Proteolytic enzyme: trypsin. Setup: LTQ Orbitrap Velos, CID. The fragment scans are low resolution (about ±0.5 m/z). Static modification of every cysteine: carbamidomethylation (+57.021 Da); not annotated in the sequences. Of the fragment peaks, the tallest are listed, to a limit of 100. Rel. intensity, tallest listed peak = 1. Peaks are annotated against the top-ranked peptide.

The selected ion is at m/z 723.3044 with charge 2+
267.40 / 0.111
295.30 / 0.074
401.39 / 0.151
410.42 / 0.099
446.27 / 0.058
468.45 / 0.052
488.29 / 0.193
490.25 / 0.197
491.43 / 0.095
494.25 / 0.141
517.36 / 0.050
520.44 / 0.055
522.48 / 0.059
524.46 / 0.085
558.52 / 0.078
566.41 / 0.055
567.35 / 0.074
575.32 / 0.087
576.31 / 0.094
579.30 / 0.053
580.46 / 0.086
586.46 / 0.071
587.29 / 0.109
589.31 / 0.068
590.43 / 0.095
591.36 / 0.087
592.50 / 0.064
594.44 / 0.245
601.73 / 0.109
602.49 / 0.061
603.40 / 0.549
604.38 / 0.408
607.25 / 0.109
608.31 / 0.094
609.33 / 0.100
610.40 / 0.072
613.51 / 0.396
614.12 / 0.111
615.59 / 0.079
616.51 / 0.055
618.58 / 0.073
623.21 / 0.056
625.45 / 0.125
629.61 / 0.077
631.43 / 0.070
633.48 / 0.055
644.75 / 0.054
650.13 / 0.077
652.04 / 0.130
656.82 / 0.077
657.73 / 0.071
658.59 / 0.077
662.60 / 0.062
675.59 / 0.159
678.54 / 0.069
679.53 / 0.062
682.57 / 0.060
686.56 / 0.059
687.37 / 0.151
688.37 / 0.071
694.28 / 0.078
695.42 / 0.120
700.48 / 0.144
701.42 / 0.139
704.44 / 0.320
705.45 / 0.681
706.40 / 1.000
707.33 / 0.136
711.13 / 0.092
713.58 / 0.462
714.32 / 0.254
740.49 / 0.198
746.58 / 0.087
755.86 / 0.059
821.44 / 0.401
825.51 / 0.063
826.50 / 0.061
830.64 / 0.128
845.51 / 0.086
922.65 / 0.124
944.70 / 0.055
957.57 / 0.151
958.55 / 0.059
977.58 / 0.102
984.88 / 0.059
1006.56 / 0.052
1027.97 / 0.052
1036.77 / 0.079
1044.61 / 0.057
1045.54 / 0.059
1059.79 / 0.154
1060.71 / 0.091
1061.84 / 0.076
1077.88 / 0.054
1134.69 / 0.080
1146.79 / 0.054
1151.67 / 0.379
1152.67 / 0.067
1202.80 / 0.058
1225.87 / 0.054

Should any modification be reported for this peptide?
None.

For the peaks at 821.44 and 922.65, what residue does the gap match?
That is a gap of 101.21, so it matches threonine (T) (residue mass 101.05).

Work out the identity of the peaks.
494.25 is y4 | 609.33 is y5 +D | 706.40 is y6 +P | 821.44 is y7 +D | 922.65 is y8 +T | 1151.67 is y10 +DN | 576.31 is y10^2 | 295.30 is b2 +FF | 410.42 is b3 +D | 524.46 is b4 +N | 625.45 is b5 +T | 740.49 is b6 +D | 607.25 is b5-H2O | 267.40 is a2 | 714.32 is prec-H2O^2 | 707.33 is y6+i | 1152.67 is y10+i

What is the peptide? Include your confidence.
FFDNTDPDGFDR, 99%

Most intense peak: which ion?
That's y6 at m/z 706.40, in other words the last 6 residues (PDGFDR), charge 1+.

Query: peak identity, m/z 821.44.
Identity of m/z 821.44: y7 - the last 7 residues (DPDGFDR), charge 1+.

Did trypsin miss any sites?
The peptide contains none.